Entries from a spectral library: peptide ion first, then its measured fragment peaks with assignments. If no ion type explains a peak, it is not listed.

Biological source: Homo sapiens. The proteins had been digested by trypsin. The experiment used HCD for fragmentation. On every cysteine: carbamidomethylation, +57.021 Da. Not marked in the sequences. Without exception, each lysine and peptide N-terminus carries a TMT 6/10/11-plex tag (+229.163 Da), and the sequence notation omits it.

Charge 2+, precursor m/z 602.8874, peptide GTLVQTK
230.170;100 [whole tag]
376.275;29 [y1+]
388.238;26 [b2+]
473.327;11 [a3+]
477.322;29 [y2+]
501.321;44 [b3+]
572.395;11 [a4+]
593.880;19 [precursor-H2O++]
594.372;10 [precursor-NH3++]
600.390;40 [b4+]
605.381;25 [y3+]
704.447;21 [y4+]
728.448;26 [b5+]
817.531;11 [y5+]
918.578;8 [y6+]
P(correct): 0.99

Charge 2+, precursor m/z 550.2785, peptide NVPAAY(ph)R
112.087;15 [R-NH3 immonium]
158.092;21 [y1-NH3+]
175.118;55 [y1+]
216.042;34 [Y(ph) immonium]
230.169;53 [whole tag]
316.217;16 [a1+]
344.212;89 [b1+]
415.285;40 [a2+]
443.280;71 [b2+]
472.159;13 [y3-NH3+]
541.272;26 [precursor-H2O++]
541.765;15 [precursor-NH3++]
611.370;43 [b4+]
640.247;20 [y5-NH3+]
657.274;100 [y5+]
682.407;32 [b5+]
756.341;19 [y6+]
P(correct): 0.99

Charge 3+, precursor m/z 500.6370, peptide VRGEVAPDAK
102.055;5 [E immonium]
185.092;10 [PD-CO internal]
213.087;22 [PD internal]
230.170;47 [whole tag]
243.173;7 [b2++]
284.124;6 [APD internal]
329.239;5 [b1+]
330.200;35 [y4++]
336.205;84 [b4++]
376.276;29 [y1+]
385.739;24 [b5++]
421.258;35 [b6++]
447.313;100 [y2+]
468.314;5 [b2-NH3+]
469.785;9 [b7++]
525.335;9 [b3-NH3+]
527.298;63 [b8++]
562.340;61 [y3+]
643.408;5 [a4+]
654.377;55 [b4-NH3+]
659.392;70 [y4+]
671.404;17 [b4+]
730.429;12 [y5+]
742.477;9 [a5+]
753.445;26 [b5-NH3+]
770.472;16 [b5+]
813.514;28 [a6+]
824.481;14 [b6-NH3+]
841.509;24 [b6+]
1053.589;26 [b8+]
P(correct): 0.99

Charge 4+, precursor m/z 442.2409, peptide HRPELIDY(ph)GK
102.055;4 [E immonium]
136.075;3 [Y immonium]
188.641;2 [y1++]
216.041;88 [Y(ph) immonium]
217.152;3 [y2++]
230.170;38 [whole tag]
331.067;4 [DY(ph)-CO internal]
359.063;3 [DY(ph) internal]
366.703;5 [b4-NH3++]
375.215;50 [b4++]
376.275;34 [y1+]
396.179;2 [y4++]
423.244;4 [b5-NH3++]
431.757;44 [b5++]
433.296;42 [y2+]
488.299;22 [b6++]
537.299;3 [b7-NH3++]
545.813;100 [b7++]
667.326;3 [b8++]
676.325;4 [y3+]
732.398;3 [b4-NH3+]
749.424;3 [b4+]
845.478;2 [b5-NH3+]
862.509;5 [b5+]
P(correct): 0.99